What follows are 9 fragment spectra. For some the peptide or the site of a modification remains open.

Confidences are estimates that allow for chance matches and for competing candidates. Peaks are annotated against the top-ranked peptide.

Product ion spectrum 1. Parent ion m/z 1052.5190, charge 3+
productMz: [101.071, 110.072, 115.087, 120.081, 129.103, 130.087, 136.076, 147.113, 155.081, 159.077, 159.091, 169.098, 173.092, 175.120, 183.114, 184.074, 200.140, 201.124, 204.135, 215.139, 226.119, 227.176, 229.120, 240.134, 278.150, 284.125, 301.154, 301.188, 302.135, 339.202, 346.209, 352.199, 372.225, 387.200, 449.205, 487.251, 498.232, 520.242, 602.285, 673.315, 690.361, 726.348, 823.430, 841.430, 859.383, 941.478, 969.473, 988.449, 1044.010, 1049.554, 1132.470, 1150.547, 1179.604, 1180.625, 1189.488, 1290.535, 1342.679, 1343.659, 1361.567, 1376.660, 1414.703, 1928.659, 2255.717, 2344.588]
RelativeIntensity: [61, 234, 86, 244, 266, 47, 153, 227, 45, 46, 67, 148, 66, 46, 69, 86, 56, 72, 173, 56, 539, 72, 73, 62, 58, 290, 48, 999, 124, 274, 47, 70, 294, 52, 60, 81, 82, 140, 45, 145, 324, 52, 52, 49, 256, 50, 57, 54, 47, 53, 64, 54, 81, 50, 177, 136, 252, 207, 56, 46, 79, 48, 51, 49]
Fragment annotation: 147.113 [y_1 +K]; 204.135 [y_2 +G]; 301.188 [y_3 +P]; 372.225 [y_4 +A]; 487.251 [y_5 +D]; 602.285 [y_6 +D]; 673.315 [y_7 +A]; 859.383 [y_9 +GE]; 1132.470 [y_12 +GSE]; 1189.488 [y_13 +G]; 1290.535 [y_14 +T]; 1361.567 [y_15 +A]; 988.449 [y_20²⁺]; 302.135 [b_3 +DSV]; 449.205 [b_4 +F]; 520.242 [b_5 +A]; 969.473 [b_9]; 1179.604 [b_11 +PI]; 1342.679 [b_12 +Y]; 129.103 [y_1-H2O]; 130.087 [y_1-NH3]; 284.125 [b_3-H2O]; 941.478 [a_9]; 155.081 [int. PG]; 159.077 [int. TG]; 169.098 [int. AP]; 173.092 [int. AT]; 226.119 [int. PQ]; 227.176 [int. LI]; 339.202 [int. PQL]; 101.071 [immonium Q]; 110.072 [immonium H]; 120.081 [immonium F]; 136.076 [immonium Y]
Candidate peptides:
  DSVFAIAQHPIYPQLIATGGSEGEADDAPGK with an M+1 precursor	0.90
  DSVFAIAQHPIYPQ(+0.98)LIATGGSEGEADDAPGK	0.05
Modified residues: none | Monoisotopic mass: 3153.5255 Da | Taxon: Neurospora crassa | Precursor neutral mass: 3154.535 Da (M+1 peak)

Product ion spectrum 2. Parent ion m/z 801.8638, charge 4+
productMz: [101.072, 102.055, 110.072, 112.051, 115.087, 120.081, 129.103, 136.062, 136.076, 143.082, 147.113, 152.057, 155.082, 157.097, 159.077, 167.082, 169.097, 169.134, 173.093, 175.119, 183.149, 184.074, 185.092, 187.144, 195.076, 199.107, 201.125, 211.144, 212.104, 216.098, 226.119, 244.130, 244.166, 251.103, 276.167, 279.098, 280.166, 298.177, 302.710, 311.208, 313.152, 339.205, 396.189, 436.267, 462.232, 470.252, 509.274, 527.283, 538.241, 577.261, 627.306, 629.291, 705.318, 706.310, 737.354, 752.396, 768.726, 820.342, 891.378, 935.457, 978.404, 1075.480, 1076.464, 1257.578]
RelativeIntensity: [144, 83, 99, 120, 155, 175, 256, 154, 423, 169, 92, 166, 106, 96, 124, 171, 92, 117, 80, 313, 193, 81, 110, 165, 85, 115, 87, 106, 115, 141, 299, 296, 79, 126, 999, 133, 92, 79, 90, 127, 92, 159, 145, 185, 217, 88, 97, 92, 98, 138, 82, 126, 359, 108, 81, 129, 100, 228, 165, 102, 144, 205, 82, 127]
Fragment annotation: 175.119 [y_1 +R]; 276.167 [y_2 +T]; 462.232 [y_4 +AD]; 577.261 [y_5 +D]; 705.318 [y_7 +GA]; 820.342 [y_8 +D]; 891.378 [y_9 +A]; 978.404 [y_10 +S]; 1075.480 [y_11 +P]; 538.241 [y_11²⁺]; 143.082 [b_2 +AA]; 244.130 [b_3 +T]; 1257.578 [y_13-H3PO4]; 629.291 [y_13-H3PO4²⁺]; 226.119 [b_3-H2O]; 339.205 [b_4-H2O]; 527.283 [b_6-H2O]; 115.087 [a_2]; 155.082 [int. AT-H2O]; 157.097 [int. PS-CO]; 159.077 [int. SA]; 167.082 [int. PS-H2O]; 173.093 [int. AT]; 183.149 [int. PL-CO]; 185.092 [int. PS]; 199.107 [int. TP]; 201.125 [int. IS]; 211.144 [int. PL]; 216.098 [int. SQ]; 251.103 [int. DY-CO]; 279.098 [int. DY]; 280.166 [int. PLS-H2O]; 298.177 [int. PLS]; 101.072 [immonium Q]; 136.076 [immonium Y]
Candidate peptides:
  AATISTPLSASNGLDYASQLS(+79.97)PSADGADADTR with an M+1 precursor	0.85
  other	0.15
Modified residues: phosphorylation on S21 | Monoisotopic mass: 3202.4303 Da | Taxon: Neurospora crassa | Precursor neutral mass: 3203.426 Da (M+1 peak)

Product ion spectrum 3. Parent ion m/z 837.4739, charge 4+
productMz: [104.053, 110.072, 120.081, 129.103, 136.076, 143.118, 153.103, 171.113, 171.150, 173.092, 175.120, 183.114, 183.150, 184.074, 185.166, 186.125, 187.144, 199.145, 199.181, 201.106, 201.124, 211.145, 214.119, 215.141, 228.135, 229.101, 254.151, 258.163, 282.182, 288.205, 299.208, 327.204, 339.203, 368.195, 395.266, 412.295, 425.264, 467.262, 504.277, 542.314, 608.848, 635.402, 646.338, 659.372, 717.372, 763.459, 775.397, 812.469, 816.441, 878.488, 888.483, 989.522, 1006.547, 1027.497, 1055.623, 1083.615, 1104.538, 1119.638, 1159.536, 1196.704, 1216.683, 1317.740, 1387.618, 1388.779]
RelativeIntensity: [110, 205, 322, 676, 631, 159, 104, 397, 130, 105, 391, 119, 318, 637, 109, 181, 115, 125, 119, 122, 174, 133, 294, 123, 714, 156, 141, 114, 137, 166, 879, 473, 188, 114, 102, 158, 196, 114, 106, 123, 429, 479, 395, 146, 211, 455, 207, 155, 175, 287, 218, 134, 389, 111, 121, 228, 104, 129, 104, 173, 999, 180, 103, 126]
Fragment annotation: 175.120 [y_1 +R]; 288.205 [y_2 +I]; 425.264 [y_3 +H]; 635.402 [y_5 +PL]; 763.459 [y_6 +Q]; 878.488 [y_7 +D]; 1006.547 [y_8 +Q]; 1119.638 [y_9 +I]; 1216.683 [y_10 +P]; 608.848 [y_10²⁺]; 1317.740 [y_11 +T]; 659.372 [y_11²⁺]; 1388.779 [y_12 +A]; 171.113 [b_2 +LG]; 228.135 [b_3 +G]; 327.204 [b_4 +V]; 1055.623 [b_11]; 989.522 [y_8-NH3]; 153.103 [b_2-H2O]; 143.118 [a_2]; 299.208 [a_4]; 173.092 [int. AT]; 183.114 [int. LS-H2O]; 183.150 [int. PI-CO]; 187.144 [int. LT-CO]; 201.124 [int. LS]; 211.145 [int. PI]; 214.119 [int. GGV]; 215.141 [int. LT]; 339.203 [int. PIQ]; 110.072 [immonium H]; 136.076 [immonium Y]
Candidate peptides:
  LGGVLSALSTRPGSLLLTGYATPIQDQPLHIR with an M+2 precursor	0.90
Modified residues: none | Monoisotopic mass: 3343.8616 Da | Taxon: Neurospora crassa | Precursor neutral mass: 3345.866 Da (M+2 peak)

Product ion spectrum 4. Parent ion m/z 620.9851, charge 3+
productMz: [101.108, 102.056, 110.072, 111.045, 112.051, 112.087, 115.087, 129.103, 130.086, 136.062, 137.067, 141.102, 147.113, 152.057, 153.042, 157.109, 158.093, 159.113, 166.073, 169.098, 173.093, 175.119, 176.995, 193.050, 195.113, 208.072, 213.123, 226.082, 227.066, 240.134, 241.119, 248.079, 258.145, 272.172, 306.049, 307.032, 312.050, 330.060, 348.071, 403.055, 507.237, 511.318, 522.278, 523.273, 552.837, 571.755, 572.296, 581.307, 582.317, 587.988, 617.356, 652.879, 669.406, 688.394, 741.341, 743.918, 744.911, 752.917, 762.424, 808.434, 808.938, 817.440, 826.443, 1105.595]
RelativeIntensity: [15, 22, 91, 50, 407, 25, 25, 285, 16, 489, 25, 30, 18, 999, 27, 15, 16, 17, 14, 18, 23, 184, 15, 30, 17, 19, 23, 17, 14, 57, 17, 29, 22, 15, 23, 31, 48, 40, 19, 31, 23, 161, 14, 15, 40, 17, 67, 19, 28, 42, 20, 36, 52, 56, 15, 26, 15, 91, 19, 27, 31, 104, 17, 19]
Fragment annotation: 175.119 [y_1 +R]; 669.406 [y_6]; 511.318 [y_9²⁺ +PVR]; 258.145 [b_2 +KE]; 157.109 [y_1-H2O]; 158.093 [y_1-NH3]; 552.837 [y_10-H3PO4²⁺]; 617.356 [y_11-H3PO4²⁺]; 652.879 [y_12-H3PO4²⁺]; 688.394 [y_13-H3PO4²⁺]; 752.917 [y_14-H3PO4²⁺]; 817.440 [y_15-H3PO4²⁺]; 240.134 [b_2-H2O]; 241.119 [b_2-NH3]; 741.341 [b_7-H3PO4]; 101.108 [a_1]; 587.988 [p-H3PO4³⁺]; 102.056 [immonium E]; 112.087 [immonium R-NH3]
Candidate peptides:
  KEEAAET(+79.97)PVRPTPAKR with an M+1 precursor	0.99
Modified residues: phosphorylation on T7 | Monoisotopic mass: 1858.9302 Da | Taxon: Neurospora crassa | Precursor neutral mass: 1859.933 Da (M+1 peak)

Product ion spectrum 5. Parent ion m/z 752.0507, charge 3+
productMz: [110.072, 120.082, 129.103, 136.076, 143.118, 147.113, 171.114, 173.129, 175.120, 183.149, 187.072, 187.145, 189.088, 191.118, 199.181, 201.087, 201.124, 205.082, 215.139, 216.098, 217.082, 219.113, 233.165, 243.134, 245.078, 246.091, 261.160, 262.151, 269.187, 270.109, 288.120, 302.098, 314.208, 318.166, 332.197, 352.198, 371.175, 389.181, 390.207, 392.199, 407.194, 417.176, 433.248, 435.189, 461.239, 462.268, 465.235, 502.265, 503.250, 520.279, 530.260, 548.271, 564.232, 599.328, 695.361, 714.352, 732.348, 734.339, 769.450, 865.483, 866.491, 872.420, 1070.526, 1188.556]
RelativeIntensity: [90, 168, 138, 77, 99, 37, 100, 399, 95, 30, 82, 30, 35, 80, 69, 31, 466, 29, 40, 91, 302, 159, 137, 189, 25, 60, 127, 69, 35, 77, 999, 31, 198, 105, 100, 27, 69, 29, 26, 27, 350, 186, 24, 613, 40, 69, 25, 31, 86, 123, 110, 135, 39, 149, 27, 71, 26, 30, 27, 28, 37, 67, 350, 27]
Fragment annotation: 175.120 [y_1 +R]; 262.151 [y_2 +S]; 462.268 [y_4 +SI]; 599.328 [y_5 +H]; 714.352 [y_6 +D]; 872.420 [y_8 +SA]; 1070.526 [y_10 +PT]; 201.124 [b_2 +SL]; 314.208 [b_3 +L]; 173.129 [a_2]; 110.072 [immonium H]
Candidate peptides:
  SLLLNTNANNQPTSADHSISR with an M+1 precursor	0.80
  other	0.20
Precursor neutral mass: 2253.130 Da (M+1 peak)

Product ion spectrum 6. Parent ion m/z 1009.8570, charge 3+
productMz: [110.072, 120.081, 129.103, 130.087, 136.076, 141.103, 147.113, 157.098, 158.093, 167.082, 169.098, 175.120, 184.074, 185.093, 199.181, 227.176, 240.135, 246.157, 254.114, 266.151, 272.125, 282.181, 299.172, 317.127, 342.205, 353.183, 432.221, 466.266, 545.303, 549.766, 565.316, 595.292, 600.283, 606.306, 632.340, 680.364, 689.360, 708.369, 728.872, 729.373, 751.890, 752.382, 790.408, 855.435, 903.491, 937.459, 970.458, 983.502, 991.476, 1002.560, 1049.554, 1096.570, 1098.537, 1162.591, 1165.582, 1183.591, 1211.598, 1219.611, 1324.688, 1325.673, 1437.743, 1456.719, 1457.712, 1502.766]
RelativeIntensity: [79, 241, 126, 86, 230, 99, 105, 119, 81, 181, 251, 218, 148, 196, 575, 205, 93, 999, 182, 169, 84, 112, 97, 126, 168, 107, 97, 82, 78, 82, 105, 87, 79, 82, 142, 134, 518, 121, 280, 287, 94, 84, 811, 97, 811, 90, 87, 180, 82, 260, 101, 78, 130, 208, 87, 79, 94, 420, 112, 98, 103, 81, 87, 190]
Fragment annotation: 175.120 [y_1 +R]; 246.157 [y_2 +A]; 432.221 [y_4 +AD]; 545.303 [y_5 +I]; 632.340 [y_6 +S]; 689.360 [y_7 +G]; 790.408 [y_8 +T]; 903.491 [y_9 +I]; 1002.560 [y_10 +V]; 1162.591 [y_11 +C(+57.02)]; 1219.611 [y_12 +G]; 1502.766 [y_15 +PSV]; 751.890 [y_15²⁺]; 227.176 [b_2 +LI]; 342.205 [b_3 +D]; 1324.688 [b_12]; 158.093 [y_1-NH3]; 199.181 [a_2]; 129.103 [int. VG-CO]; 157.098 [int. VG]; 167.082 [int. PS-H2O]; 185.093 [int. PS]; 254.114 [int. PSS-H2O]; 272.125 [int. PSS]; 317.127 [int. VGC(+57.02)]; 600.283 [int. PSVGC(+57.02)V]; 110.072 [immonium H]; 120.081 [immonium F]
Candidate peptides:
  LIDPSSVSHIFQISPSVGC(+57.02)VITGSIADAR with an M+1 precursor	0.70
  LIDPSSVSHIFQ(+0.98)ISPSVGC(+57.02)VITGSIADAR	0.15
Taxon: Neurospora crassa | Precursor neutral mass: 3026.549 Da (M+1 peak)

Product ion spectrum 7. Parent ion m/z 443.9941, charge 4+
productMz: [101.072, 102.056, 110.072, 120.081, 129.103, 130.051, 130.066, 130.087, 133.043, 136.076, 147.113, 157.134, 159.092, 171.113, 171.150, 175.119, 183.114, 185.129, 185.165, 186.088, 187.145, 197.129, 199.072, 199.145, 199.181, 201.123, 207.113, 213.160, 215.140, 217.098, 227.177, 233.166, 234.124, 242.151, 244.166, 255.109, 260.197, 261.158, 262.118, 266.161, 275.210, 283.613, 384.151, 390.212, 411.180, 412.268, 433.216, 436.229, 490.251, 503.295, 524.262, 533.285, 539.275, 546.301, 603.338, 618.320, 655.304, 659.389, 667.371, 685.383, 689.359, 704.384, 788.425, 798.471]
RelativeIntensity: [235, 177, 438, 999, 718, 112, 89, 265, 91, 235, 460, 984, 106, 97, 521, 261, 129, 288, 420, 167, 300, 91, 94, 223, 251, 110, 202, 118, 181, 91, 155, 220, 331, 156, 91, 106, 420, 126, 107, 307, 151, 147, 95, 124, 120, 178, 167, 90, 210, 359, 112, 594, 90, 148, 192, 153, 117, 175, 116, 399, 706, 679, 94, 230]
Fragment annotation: 147.113 [y_1 +K]; 275.210 [y_2 +K]; 412.268 [y_3 +H]; 685.383 [y_5 +C(+57.02)I]; 798.471 [y_6 +L]; 213.160 [b_2 +VI]; 129.103 [y_1-H2O]; 130.087 [y_1-NH3]; 185.165 [a_2]; 411.180 [int. C(+57.02)IH]; 539.275 [int. C(+57.02)IHK]; 101.072 [immonium Q]; 102.056 [immonium E]; 110.072 [immonium H]; 120.081 [immonium F]; 133.043 [immonium C(cam)]
Candidate peptides:
  VIQGSEVNFLC(+57.02)IHKK with an M+1 precursor	0.90
Modified residues: carbamidomethylation on C11 | Monoisotopic mass: 1770.9451 Da | Taxon: Neurospora crassa | Precursor neutral mass: 1771.947 Da (M+1 peak)

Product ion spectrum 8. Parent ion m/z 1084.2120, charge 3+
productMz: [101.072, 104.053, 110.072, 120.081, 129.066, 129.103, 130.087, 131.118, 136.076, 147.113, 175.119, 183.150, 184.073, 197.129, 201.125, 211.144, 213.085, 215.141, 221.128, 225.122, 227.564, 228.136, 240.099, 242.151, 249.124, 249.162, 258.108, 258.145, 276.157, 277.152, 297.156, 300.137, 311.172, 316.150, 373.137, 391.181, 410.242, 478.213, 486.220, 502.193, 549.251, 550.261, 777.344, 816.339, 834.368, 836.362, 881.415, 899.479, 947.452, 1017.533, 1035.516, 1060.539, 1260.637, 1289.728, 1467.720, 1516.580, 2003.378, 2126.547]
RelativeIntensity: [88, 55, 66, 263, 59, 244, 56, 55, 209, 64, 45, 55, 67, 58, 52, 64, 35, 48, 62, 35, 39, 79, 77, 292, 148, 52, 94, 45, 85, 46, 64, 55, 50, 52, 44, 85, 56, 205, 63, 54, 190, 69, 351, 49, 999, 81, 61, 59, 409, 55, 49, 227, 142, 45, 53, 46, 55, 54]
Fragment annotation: 147.113 [y_1 +K]; 276.157 [y_2 +E]; 391.181 [y_3 +D]; 478.213 [y_4 +S]; 549.251 [y_5 +A]; 777.344 [y_7 +PM]; 834.368 [y_8 +G]; 947.452 [y_9 +L]; 1060.539 [y_10 +L]; 1260.637 [y_12 +SL]; 242.151 [b_2 +IQ]; 486.220 [b_4 +ED]; 1017.533 [b_9]; 881.415 [b_15²⁺]; 129.103 [y_1-H2O]; 130.087 [y_1-NH3]; 258.145 [y_2-H2O]; 225.122 [b_2-NH3]; 1467.720 [b_13-H2O]; 183.150 [int. PL-CO]; 201.125 [int. SL]; 211.144 [int. PL]; 213.085 [int. DP]; 221.128 [int. TF-CO]; 228.136 [int. QV]; 240.099 [int. QE-H2O]; 249.124 [int. TF]; 258.108 [int. QE]; 300.137 [int. PMA]; 373.137 [int. QED]; 502.193 [int. PMASD]; 101.072 [immonium Q]; 104.053 [immonium M]; 110.072 [immonium H]; 120.081 [immonium F]; 136.076 [immonium Y]
Candidate peptides:
  IQEDPLLHAFGYTFEQVSLLLGPMASDEK with an M+2 precursor	0.95
Modified residues: none | Monoisotopic mass: 3247.6111 Da | Taxon: Neurospora crassa | Precursor neutral mass: 3249.614 Da (M+2 peak)

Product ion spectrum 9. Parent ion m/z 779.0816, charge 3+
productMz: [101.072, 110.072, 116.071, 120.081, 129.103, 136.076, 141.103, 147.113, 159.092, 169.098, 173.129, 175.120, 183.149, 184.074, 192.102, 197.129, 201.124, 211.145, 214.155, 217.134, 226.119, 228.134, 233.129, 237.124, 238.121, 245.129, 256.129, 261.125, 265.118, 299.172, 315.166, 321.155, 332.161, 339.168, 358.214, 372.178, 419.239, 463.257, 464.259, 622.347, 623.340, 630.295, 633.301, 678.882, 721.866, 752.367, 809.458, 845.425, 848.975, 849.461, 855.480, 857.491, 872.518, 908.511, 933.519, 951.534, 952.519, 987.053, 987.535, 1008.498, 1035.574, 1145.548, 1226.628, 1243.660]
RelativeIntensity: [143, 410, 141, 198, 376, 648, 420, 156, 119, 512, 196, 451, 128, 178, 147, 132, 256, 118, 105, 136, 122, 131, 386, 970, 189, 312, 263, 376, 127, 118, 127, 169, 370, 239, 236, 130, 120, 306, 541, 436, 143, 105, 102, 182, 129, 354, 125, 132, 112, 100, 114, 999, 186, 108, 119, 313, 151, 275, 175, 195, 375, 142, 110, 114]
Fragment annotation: 175.120 [y_1 +R]; 419.239 [y_3 +PF]; 872.518 [y_7]; 1243.660 [y_10 +PHH]; 622.347 [y_10²⁺]; 678.882 [y_11²⁺ +L]; 857.491 [y_14²⁺ +PFI]; 951.534 [y_16²⁺ +ST]; 987.053 [y_17²⁺ +A]; 1035.574 [y_18²⁺ +P]; 265.118 [b_2 +TY]; 855.480 [y_7-NH3]; 848.975 [y_14-NH3²⁺]; 237.124 [a_2]; 238.121 [int. PAS-H2O]; 256.129 [int. PAS]; 332.161 [int. YPA]; 358.214 [int. PFI]; 372.178 [int. PHH]; 110.072 [immonium H]; 120.081 [immonium F]; 136.076 [immonium Y]
Candidate peptides:
  TYPASTPFILPHHPSLRPFR with an M+1 precursor	0.90
Modified residues: none | Monoisotopic mass: 2333.2433 Da | Taxon: Neurospora crassa | Precursor neutral mass: 2334.223 Da (M+1 peak)

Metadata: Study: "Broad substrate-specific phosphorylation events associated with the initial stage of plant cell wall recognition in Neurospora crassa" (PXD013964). The sample was prepared from Neurospora crassa. Proteins were subjected to digestion with trypsin. The instrument in this experiment was Q Exactive.